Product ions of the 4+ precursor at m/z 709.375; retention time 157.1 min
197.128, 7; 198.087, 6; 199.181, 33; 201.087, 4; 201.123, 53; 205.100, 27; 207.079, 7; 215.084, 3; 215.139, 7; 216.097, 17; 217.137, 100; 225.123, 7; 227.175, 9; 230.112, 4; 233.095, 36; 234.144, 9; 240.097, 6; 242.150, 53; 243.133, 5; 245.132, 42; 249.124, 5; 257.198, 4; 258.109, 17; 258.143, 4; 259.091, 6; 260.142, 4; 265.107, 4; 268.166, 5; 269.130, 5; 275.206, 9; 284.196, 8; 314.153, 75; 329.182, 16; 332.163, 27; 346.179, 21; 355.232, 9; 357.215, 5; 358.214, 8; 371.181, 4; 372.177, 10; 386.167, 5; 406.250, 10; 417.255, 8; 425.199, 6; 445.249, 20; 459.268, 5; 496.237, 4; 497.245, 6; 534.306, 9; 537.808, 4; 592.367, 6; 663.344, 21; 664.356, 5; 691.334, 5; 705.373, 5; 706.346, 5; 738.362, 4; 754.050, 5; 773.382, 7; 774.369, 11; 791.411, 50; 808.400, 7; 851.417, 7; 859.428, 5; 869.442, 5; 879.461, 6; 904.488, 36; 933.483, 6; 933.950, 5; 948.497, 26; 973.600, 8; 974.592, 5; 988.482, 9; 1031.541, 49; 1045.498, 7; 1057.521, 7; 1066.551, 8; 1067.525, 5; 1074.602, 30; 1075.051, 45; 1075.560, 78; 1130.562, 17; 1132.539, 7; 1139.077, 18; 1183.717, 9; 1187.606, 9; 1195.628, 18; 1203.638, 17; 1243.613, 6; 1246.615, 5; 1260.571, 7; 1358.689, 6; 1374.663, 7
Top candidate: VTMILQSPSFREELEGLIQEQMKK
Match probability: 99%
Chemical formula: C124H208N32O39S2
Bond coverage: 14 of 23
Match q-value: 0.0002
Protein: Beta-adducin (Add2, Q9QYB8)
Taxon: Mus musculus
Precursor neutral mass: 2833.471 Da
Order not shown by the fragments: V1-T2, P8-L14, G16-L17
Fragment annotation: 201.123 b2, 257.198 y2-H2O, 275.206 y2, 284.196 int GLI, 314.153 b3-H2O, 329.182 int LQS, 332.163 b3, 346.179 int TMI, 355.232 int ILQ, 358.214 int MIL, 372.177 int EEL, 386.167 int QEQ, 406.250 y3, 417.255 a4, 445.249 b4, 534.306 y4, 537.808 y9(2+), 663.344 y5, 774.369 y6-NH3, 791.411 y6, 904.488 y7, 1031.541 y17(2+), 1066.551 y18-NH3(2+), 1074.602 y9, 1075.051 y18(2+), 1075.560 y18(2+) M+1, 1130.562 y19-NH3(2+), 1139.077 y19(2+), 1195.628 y20(2+), 1203.638 y10

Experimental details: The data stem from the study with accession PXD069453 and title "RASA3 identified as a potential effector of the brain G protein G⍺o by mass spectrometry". Source organism: Mus musculus. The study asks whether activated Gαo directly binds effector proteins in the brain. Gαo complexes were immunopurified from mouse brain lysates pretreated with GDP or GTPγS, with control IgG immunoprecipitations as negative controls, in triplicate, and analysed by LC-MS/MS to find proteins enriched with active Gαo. Sample details: material: whole brain lysate immunoprecipitate; treatment: control IgG IP; extract: gel plug in-gel tryptic digest. enzyme=trypsin. Spectra were acquired by HCD fragmentation; the instrument was Q Exactive Plus.